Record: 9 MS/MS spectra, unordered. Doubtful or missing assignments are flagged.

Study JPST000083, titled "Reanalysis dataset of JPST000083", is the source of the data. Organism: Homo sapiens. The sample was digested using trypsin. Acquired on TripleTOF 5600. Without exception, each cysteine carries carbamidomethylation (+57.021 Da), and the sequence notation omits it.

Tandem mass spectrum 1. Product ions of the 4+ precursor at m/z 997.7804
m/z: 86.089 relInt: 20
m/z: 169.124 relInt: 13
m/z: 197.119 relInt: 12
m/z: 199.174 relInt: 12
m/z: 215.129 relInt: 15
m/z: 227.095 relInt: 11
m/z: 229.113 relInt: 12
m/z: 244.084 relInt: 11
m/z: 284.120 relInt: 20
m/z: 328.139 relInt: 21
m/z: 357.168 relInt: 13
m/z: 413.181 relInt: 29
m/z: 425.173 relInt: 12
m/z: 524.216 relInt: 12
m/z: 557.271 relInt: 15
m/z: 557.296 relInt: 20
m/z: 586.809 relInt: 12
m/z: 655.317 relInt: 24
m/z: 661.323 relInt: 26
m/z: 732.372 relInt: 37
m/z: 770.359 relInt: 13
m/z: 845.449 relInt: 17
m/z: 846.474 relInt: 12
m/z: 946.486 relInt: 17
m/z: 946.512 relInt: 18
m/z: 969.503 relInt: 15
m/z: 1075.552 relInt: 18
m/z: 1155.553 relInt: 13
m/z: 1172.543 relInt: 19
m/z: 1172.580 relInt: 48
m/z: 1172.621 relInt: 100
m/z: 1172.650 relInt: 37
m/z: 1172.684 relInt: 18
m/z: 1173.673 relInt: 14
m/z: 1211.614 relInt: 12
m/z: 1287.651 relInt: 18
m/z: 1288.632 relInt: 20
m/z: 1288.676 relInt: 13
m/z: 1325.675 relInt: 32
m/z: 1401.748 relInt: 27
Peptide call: ILSNEPWELENPVLAQTLVEALQLDPETLANETAAR
Probability correct: 0.60
Observed mass: 3987.092 Da
Peak annotations: b5 557.296, y11(2+) 586.809, y6 661.323, y7 732.372, y8 845.449, y9 946.486, y35(4+) 969.503, y10 1075.552, y11-NH3 1155.553, y11 1172.580, b10 1211.614

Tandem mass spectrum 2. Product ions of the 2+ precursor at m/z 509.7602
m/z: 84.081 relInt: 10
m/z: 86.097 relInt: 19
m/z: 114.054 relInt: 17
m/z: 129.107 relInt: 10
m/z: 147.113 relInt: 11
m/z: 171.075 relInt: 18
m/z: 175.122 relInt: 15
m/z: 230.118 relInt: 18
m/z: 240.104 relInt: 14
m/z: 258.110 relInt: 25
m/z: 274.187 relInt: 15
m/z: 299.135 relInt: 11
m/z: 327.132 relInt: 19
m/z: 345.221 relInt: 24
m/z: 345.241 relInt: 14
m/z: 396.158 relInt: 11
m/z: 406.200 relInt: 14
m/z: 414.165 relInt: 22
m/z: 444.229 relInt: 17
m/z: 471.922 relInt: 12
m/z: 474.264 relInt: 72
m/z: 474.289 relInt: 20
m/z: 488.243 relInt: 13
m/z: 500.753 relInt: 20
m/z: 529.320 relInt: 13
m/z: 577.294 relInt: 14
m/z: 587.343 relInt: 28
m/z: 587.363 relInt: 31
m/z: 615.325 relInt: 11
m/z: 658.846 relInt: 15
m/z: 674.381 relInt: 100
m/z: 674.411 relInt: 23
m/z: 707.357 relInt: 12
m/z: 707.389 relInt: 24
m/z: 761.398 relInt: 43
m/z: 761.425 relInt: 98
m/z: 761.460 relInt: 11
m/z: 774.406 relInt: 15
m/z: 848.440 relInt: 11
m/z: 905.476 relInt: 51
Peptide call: (ac)-AGSSSLEAVR
Probability correct: 0.99
Formula: C41H71N13O17 | Theoretical neutral mass: 1017.5091 Da | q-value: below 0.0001 | Protein match: Isoform 5 of Tropomyosin alpha-1 chain (TPM1, P09493-5) | Observed mass: 1017.506 Da
Peak annotations: imm L/I 86.097, b1 114.054, b2 171.075, y1 175.122, a3 230.118, b3 258.110, y2 274.187, b4-H2O 327.132, y3 345.221, b5-H2O 414.165, y9-H2O(2+) 444.229, y4 474.264, p-H2O(2+) 500.753, y5 587.343, y6 674.381, y7 761.425, y8 848.440, y9 905.476

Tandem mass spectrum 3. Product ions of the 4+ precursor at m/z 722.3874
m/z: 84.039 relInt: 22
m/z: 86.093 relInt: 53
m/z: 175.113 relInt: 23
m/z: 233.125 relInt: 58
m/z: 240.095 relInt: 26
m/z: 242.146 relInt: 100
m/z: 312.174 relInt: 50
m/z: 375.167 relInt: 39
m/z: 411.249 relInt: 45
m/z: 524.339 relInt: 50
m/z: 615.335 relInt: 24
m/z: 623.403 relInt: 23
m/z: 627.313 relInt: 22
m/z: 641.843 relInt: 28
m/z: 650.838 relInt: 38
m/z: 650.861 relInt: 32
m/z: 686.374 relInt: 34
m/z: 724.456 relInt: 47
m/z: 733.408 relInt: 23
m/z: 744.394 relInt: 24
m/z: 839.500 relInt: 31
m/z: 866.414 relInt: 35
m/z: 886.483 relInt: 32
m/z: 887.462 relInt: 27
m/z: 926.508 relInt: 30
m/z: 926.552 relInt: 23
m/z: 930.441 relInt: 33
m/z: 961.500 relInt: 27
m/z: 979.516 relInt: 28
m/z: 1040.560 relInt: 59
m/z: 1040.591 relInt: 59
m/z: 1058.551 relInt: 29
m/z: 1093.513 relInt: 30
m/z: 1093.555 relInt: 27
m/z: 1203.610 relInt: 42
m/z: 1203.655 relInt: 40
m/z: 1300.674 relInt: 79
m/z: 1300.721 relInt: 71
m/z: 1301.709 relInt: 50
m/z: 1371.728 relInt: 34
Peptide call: IQLTFEATLQQLEAPYNSDTVLVHR
Probability correct: 0.90
Formula: C129H204N34O41 | Theoretical neutral mass: 2885.4923 Da | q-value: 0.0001 | Protein match: Lysine-specific histone demethylase 1A (KDM1A, O60341) | Observed mass: 2885.520 Da
Peak annotations: b2 242.146, y2 312.174, int PYN 375.167, y3 411.249, y4 524.339, y5 623.403, y11-H2O(2+) 641.843, y11(2+) 650.838, y6 724.456, b8-H2O 886.483, b8-NH3 887.462, y8 926.508, y9 1040.560, y10 1203.610, y11 1300.674, y12 1371.728

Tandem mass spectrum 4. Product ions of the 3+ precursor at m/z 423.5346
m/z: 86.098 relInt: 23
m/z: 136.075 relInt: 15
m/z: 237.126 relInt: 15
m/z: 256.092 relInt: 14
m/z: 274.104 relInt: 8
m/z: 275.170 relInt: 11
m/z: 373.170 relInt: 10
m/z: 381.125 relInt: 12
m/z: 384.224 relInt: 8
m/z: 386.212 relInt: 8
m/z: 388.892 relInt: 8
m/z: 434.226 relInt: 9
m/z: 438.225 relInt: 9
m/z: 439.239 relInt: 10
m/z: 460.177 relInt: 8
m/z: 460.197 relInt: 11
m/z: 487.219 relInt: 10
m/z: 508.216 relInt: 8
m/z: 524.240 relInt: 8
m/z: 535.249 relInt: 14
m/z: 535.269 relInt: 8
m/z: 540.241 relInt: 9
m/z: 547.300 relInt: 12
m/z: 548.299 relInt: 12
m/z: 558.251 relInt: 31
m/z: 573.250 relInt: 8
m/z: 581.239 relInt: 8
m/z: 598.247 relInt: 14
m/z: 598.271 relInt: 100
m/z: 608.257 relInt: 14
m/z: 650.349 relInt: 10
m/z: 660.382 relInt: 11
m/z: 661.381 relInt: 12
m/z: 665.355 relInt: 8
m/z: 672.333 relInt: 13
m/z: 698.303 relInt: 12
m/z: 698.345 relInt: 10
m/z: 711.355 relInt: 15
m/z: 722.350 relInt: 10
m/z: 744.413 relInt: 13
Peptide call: DSAVNAICYGAK
Probability correct: 0.99
Formula: C53H85N15O19S | Theoretical neutral mass: 1267.5867 Da | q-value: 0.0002 | Protein match: H/ACA ribonucleoprotein complex subunit DKC1 (DKC1, O60832) | Observed mass: 1267.582 Da
Peak annotations: imm L/I 86.098, imm Y 136.075, b3-H2O 256.092, b3 274.104, y3 275.170, b4 373.170, int CYG 381.125, b5 487.219, b6-H2O 540.241, b6 558.251, y5-NH3 581.239, y5 598.271, y6 711.355

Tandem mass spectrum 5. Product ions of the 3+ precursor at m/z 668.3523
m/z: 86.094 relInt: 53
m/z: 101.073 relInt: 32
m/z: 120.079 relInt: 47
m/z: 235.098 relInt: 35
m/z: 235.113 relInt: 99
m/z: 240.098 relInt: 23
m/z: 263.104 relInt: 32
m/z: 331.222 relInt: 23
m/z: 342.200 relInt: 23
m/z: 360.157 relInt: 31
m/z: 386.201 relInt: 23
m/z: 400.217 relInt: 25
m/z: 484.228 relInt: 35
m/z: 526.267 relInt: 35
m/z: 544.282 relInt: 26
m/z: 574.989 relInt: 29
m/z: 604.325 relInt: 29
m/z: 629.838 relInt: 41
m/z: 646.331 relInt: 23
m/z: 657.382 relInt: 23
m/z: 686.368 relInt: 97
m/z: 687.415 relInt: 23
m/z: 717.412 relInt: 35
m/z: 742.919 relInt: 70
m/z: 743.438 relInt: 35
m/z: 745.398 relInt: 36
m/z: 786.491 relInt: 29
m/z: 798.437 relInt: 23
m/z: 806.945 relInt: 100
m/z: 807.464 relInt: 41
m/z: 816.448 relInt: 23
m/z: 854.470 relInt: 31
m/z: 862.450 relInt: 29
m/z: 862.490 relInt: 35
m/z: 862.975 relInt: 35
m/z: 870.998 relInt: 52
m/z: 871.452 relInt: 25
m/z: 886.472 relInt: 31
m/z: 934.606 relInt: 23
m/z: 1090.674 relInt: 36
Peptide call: DFQQLLAELEQEVERR
Probability correct: 0.90
Formula: C86H139N25O30 | Theoretical neutral mass: 2002.0120 Da | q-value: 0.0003 | Protein match: 2-oxoglutarate and iron-dependent oxygenase domain-containing protein 2 (OGFOD2, Q6N063) | Observed mass: 2002.035 Da
Peak annotations: imm L/I 86.094, imm Q 101.073, imm F 120.079, a2 235.113, b2 263.104, y2 331.222, y6-NH3(2+) 400.217, y10(2+) 629.838, y11(2+) 686.368, y12(2+) 742.919, b6 745.398, y6-H2O 798.437, y13(2+) 806.945, y6 816.448, y14-NH3(2+) 862.450

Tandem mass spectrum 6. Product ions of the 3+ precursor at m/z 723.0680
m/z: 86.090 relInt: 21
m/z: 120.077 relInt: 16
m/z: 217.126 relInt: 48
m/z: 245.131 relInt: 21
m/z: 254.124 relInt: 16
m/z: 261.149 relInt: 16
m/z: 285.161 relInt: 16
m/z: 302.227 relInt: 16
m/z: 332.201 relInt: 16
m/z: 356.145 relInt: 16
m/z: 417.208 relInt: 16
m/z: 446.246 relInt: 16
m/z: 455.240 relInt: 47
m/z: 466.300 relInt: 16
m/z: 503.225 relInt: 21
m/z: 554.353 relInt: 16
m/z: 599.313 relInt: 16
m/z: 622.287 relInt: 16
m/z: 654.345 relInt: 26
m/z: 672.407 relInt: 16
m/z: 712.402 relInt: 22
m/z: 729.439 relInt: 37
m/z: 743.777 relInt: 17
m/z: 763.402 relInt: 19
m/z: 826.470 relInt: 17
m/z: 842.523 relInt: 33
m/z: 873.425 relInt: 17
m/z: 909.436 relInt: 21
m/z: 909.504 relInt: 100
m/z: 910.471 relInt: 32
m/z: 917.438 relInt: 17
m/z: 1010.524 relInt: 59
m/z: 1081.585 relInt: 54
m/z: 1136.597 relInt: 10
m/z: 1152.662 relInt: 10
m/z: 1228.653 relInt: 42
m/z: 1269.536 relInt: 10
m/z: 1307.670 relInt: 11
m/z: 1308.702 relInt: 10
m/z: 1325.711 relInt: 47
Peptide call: LFALNLGLPFATPEEFFLK
Probability correct: 0.90
Formula: C108H159N21O26 | Theoretical neutral mass: 2166.1765 Da | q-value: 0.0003 | Protein match: Bifunctional polynucleotide phosphatase/kinase (PNKP, Q96T60) | Observed mass: 2166.182 Da
Peak annotations: b3 332.201, int PEE 356.145, y7-H2O(2+) 446.246, y7(2+) 455.240, y11-H2O(2+) 654.345, b6 672.407, b7-NH3 712.402, b7 729.439, b8 842.523, y16-H2O(2+) 909.504, y8 1010.524, y9 1081.585, y10 1228.653, y11-H2O 1307.670, y11 1325.711

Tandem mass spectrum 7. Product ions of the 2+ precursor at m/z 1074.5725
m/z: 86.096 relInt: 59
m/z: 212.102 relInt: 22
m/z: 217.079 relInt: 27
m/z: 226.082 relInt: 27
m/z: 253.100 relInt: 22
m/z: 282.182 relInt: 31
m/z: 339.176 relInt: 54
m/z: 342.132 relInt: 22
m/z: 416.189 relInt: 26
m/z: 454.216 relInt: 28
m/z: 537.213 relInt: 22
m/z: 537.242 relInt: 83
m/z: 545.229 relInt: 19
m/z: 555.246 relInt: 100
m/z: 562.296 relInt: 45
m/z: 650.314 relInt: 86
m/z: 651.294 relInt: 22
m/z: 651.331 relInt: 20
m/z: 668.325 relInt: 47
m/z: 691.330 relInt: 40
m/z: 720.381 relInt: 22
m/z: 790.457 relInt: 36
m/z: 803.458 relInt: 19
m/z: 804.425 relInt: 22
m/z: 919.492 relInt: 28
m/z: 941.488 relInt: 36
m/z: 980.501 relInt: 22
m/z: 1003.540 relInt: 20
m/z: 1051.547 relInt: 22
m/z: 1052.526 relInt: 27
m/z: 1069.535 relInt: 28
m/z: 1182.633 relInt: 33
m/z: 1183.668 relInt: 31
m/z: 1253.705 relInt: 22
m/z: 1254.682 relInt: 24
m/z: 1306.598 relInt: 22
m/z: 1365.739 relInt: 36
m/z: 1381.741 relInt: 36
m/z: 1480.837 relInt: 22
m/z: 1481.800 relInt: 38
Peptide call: (pyro)-QNLDTIVQAIQHIEGTQEK
Probability correct: 0.90
Formula: C92H150N26O33 | Theoretical neutral mass: 2147.0859 Da | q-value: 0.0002 | Protein match: Transcription factor AP-4 (TFAP4, Q01664) | Observed mass: 2147.130 Da
Peak annotations: imm L/I 86.096, b2 226.082, b5-H2O 537.242, b5 555.246, y5 562.296, b6-H2O 650.314, b6-NH3 651.294, b6 668.325, y6 691.330, b13-H2O(2+) 720.381, y7 804.425, y8 941.488, y9-NH3 1052.526, y9 1069.535, y10 1182.633, y12 1381.741

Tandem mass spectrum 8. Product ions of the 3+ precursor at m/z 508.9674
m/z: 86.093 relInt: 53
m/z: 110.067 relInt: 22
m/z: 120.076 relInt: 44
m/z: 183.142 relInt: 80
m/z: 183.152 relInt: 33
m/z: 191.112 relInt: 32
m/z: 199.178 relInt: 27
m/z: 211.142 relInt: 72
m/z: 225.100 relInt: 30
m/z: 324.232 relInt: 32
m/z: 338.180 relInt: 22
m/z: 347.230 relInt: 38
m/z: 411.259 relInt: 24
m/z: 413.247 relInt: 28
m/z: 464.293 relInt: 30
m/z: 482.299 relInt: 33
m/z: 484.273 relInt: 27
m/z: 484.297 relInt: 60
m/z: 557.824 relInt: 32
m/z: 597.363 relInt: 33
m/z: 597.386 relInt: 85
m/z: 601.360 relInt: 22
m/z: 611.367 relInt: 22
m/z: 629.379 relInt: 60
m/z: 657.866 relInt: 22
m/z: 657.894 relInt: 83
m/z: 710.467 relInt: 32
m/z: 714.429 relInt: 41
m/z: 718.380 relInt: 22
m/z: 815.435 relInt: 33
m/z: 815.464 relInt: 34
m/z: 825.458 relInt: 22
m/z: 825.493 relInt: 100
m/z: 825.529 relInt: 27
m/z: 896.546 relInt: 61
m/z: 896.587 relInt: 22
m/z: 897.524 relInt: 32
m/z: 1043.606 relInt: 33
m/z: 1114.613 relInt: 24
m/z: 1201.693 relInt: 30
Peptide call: PLLSAFADIIHSLK
Probability correct: 0.90
Formula: C72H117N17O19 | Theoretical neutral mass: 1523.8712 Da | Observed mass: 1523.880 Da
Peak annotations: a2 183.152, b2 211.142, int HS 225.100, b3 324.232, y3 347.230, b4 411.259, y7(2+) 413.247, b5-H2O 464.293, b5 482.299, y4 484.297, y10(2+) 557.824, y5 597.363, b6-H2O 611.367, y12(2+) 657.866, y6 710.467, y13(2+) 714.429, b8 815.435, y7 825.493, y9 1043.606, y10 1114.613

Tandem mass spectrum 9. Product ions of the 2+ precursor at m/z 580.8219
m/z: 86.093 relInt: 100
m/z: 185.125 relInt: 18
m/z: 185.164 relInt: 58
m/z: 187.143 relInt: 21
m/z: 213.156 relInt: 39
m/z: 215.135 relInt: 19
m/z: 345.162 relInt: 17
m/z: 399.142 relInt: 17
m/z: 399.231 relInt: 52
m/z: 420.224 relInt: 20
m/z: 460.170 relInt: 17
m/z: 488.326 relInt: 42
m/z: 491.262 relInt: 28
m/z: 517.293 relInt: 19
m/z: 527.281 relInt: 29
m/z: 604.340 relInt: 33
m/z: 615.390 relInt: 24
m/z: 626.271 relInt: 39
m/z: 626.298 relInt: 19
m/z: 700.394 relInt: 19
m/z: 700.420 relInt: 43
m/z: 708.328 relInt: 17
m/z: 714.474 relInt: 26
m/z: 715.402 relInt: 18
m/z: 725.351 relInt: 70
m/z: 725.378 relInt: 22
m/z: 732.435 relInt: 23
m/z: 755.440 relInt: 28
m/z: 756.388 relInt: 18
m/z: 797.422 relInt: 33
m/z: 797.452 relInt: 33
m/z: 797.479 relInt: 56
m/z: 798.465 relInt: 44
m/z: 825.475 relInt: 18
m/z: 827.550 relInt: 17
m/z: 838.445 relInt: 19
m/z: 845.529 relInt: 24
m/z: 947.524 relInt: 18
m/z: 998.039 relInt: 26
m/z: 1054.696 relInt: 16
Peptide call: ESVLQLACLK
Probability correct: 0.90
Formula: C50H89N13O16S | Theoretical neutral mass: 1159.6271 Da | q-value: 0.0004 | Protein match: Helicase ARIP4 (RAD54L2, Q9Y4B4) | Observed mass: 1159.629 Da
Peak annotations: y3 420.224, y4 491.262, y5 604.340